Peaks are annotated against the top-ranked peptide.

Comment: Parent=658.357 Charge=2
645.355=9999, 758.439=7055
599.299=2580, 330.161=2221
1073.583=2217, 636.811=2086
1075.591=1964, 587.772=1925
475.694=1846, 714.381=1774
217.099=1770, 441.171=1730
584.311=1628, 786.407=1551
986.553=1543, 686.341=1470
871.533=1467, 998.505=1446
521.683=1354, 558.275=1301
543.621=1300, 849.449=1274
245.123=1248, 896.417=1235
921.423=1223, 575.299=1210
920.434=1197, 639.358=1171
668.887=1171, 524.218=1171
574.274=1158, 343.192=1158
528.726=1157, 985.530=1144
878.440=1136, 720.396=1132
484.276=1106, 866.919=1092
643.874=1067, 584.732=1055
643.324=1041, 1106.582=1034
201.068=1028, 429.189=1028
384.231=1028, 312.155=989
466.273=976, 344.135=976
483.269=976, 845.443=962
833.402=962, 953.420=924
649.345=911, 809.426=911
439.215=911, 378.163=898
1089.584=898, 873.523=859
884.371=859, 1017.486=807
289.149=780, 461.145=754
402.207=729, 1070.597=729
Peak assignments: b(3)-H2O 312.155, b(3) 330.161, int LIEQ 484.276, b(5) 558.275, y(5) 645.355, p-H2O²⁺ 649.345, y(6) 758.439, y(7) 871.533, y(8) 986.553, y(9) 1073.583
Possible peptides:
- ELSDLIEQLQK (99%)
Elemental formula: C57H98N14O21; Matched intensity: 31%; Backbone bonds with an ion: 5 of 10; Source protein: Periplakin (Ppl, Q9R269); Protein's organism: Mus musculus; Neutral mass: 1314.699 Da

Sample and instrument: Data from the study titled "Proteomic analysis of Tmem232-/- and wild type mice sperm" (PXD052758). The sample material stems from Mus musculus. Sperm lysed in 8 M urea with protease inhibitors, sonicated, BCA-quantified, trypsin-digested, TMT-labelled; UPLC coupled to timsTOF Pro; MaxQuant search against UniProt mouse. Recorded for this sample: material: sperm from caudal epididymis; time: 8 weeks old; multiplexed genotypes: Tmem232 knockout and wild type. The digestion used trypsin. The instrument was timsTOF Pro. Fragments with a clear isotope pattern were recalculated as singly charged ions.